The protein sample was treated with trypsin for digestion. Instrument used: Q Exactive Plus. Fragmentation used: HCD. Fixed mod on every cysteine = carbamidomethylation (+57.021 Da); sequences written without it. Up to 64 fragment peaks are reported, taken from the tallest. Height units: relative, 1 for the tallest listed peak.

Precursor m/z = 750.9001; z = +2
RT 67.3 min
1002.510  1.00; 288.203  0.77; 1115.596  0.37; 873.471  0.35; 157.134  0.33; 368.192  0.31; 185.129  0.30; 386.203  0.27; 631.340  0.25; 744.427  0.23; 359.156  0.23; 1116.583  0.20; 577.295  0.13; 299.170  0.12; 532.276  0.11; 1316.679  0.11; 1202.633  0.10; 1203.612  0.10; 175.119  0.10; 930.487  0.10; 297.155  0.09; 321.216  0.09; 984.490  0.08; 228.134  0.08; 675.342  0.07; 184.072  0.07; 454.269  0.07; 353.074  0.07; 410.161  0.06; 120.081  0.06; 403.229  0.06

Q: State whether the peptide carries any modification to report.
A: Modifications to report: none.

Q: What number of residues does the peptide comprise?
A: Peptide length = 13 residues.

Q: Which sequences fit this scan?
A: ALNSIEELVEDIR
ID confidence: confident
Other candidates: n/a

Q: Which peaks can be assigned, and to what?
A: 1002.510 [y_8], 288.203 [y_2], 1115.596 [y_9], 873.471 [y_7], 157.134 [a_2], 368.192 [b_4-H2O], 185.129 [b_2], 386.203 [b_4], 631.340 [y_5], 744.427 [y_6], 299.170 [b_3], 532.276 [y_4], 1316.679 [y_11], 1202.633 [y_10], 175.119 [y_1], 984.490 [y_8-H2O], 228.134 [internal LN], 403.229 [y_3]

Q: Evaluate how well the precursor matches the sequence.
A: Using the theoretical m/z of 750.8988, one obtains an error of +1.7 ppm.